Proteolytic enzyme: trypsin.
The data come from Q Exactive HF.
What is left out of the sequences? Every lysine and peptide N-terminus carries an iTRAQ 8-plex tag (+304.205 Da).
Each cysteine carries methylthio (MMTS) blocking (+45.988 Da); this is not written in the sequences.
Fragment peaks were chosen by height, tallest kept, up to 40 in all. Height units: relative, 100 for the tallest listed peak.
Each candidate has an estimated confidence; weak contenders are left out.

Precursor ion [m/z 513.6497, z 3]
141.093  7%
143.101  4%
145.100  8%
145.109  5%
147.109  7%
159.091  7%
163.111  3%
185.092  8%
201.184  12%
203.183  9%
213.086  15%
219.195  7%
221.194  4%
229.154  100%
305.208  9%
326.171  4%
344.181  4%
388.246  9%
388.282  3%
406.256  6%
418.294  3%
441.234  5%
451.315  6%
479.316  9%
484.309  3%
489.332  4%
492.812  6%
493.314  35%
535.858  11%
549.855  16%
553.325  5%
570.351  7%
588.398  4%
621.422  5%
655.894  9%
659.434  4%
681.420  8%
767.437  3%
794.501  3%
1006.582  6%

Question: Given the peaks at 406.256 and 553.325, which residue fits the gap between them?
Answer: The gap is 147.069, which matches phenylalanine (F), residue mass 147.068.

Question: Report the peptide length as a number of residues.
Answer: 8 residues long.

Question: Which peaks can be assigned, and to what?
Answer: 185.092 = int(PD-CO), 213.086 = int(PD), 229.154 = y2+, 305.208 = cleaved tag, 326.171 = y3-H2O+, 344.181 = y3+, 406.256 = b1+, 441.234 = y4+, 484.309 = b3-H2O++, 493.314 = b3++, 549.855 = b4++, 553.325 = b2+, 655.894 = b6++

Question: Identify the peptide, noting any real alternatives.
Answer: TFKLPDPL [99%]

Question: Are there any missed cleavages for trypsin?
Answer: 1, on the C-terminal side of K3.